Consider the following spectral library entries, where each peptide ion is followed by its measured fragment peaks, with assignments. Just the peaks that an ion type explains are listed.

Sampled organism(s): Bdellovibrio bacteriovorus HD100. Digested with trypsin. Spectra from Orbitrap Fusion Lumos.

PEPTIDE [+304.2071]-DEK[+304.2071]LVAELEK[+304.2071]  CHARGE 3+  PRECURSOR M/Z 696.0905
* 305.214;31 <intact tag>
* 420.240;22 <b1>
* 451.320;65 <y1>
* 547.838;30 <b4^2>
* 549.285;15 <b2>
* 580.363;24 <y2>
* 597.372;26 <b5^2>
* 632.893;23 <b6^2>
* 693.447;28 <y3>
* 818.470;16 <b9^2>
* 822.491;16 <y4>
* 893.528;42 <y5>
* 963.566;100 <b3-H2O>
Confidence: 99%

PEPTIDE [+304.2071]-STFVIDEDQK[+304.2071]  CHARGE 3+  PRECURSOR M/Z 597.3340
* 120.081;12 <Imm-F>
* 217.082;6 <DE-CO internal>
* 227.066;3 <DE-H2O internal>
* 229.118;8 <ID internal>
* 244.093;3 <DQ internal>
* 245.076;10 <DE internal>
* 281.679;6 <y2-NH3^2>
* 305.214;13 <intact tag>
* 360.104;7 <DED internal>
* 392.246;7 <b1>
* 451.320;56 <y1>
* 475.283;7 <b2-H2O>
* 493.294;24 <b2>
* 561.367;4 <y2-H2O>
* 562.352;20 <y2-NH3>
* 579.378;22 <y2>
* 612.368;16 <a3>
* 622.353;9 <b3-H2O>
* 640.363;100 <b3>
* 694.406;23 <y3>
* 711.437;16 <a4>
* 739.431;89 <b4>
* 805.438;5 <y4-H2O>
* 823.446;8 <y4>
* 852.514;12 <b5>
* 920.464;3 <y5-H2O>
* 938.475;13 <y5>
* 967.542;8 <b6>
Confidence: 99%